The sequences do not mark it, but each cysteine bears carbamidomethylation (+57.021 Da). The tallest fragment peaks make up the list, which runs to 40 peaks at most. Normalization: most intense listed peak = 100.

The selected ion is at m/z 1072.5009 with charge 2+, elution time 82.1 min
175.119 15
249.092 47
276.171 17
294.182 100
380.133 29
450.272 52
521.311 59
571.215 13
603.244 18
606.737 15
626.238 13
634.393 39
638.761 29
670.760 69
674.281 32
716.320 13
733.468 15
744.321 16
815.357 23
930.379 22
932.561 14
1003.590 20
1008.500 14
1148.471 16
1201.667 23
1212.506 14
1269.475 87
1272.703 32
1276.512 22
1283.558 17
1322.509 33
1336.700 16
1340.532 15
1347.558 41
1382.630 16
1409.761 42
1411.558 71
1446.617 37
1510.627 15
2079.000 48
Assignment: TM[Oxidation]MYQHADM[Oxidation]AGAAVIAGVFK 95%
Formula: C93H146N24O28S3 | Calculated monoisotopic mass: 2142.9901 Da | Share of listed intensity explained: 80% | Bond coverage: 12 of 19
Labelled peaks: 249.09: b2; 276.17: y2-H2O; 294.18: y2; 380.13: b3; 450.27: y4; 521.31: y5; 606.74: b10^2+; 626.24: b11-H2O^2+; 634.39: y6; 670.76: b12^2+; 733.47: y7; 744.32: b6-CH4SO; 815.36: b7-CH4SO; 930.38: b8-CH4SO; 932.56: y10; 1003.59: y11; 1201.67: y13-CH4SO; 1269.48: b11; 1272.70: y14-CH4SO; 1276.51: b12-CH4SO; 1322.51: b12-H2O; 1336.70: y14; 1340.53: b12; 1347.56: b13-CH4SO; 1409.76: y15-CH4SO; 1411.56: b13; 1446.62: b14-CH4SO; 1510.63: b14

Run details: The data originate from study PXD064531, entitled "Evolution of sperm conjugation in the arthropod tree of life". Conditions of this sample: organism: Cuerna striata; material: spermatostyles (pooled from several males); extract: SDS-PAGE gel slice, in-gel tryptic digest; fraction: gel slice 2. Proteins were digested with trypsin. Recorded on Orbitrap Fusion Lumos.